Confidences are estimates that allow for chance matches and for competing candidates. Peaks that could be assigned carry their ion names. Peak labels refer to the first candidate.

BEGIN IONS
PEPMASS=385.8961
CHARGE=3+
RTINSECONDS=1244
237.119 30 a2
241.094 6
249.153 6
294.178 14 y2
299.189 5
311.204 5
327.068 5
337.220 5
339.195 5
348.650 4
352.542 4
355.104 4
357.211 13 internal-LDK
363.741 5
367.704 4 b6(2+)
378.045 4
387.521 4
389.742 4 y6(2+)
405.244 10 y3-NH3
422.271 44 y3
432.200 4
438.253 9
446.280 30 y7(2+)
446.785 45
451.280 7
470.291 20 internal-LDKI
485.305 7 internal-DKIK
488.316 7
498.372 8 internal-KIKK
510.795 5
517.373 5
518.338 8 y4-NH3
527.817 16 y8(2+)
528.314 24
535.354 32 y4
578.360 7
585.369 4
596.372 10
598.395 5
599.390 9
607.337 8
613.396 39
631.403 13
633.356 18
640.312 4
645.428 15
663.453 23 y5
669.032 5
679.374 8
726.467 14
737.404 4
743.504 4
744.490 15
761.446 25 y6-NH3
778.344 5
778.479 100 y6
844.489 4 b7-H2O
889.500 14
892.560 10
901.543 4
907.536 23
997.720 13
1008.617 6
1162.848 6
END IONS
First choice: TYLDKIKKF
Conf.: high
Mods: none; Molecular formula: C56H90N12O14; Calculated mass: 1154.6699 Da; Cleavages seen: 7 of 8; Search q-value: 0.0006; Taxon: Homo sapiens; Order not fixed by the main ion series: K8-F9

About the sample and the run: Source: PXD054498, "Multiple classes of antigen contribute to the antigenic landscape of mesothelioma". The material is from Homo sapiens. The sample: material: pleural effusion cells; clinical group: epithelioid malignant pleural mesothelioma; extract: HLA class I peptides (W6/32 immunoprecipitation). Protease: none. The measurements were made on Bruker Daltonics timsTOF series.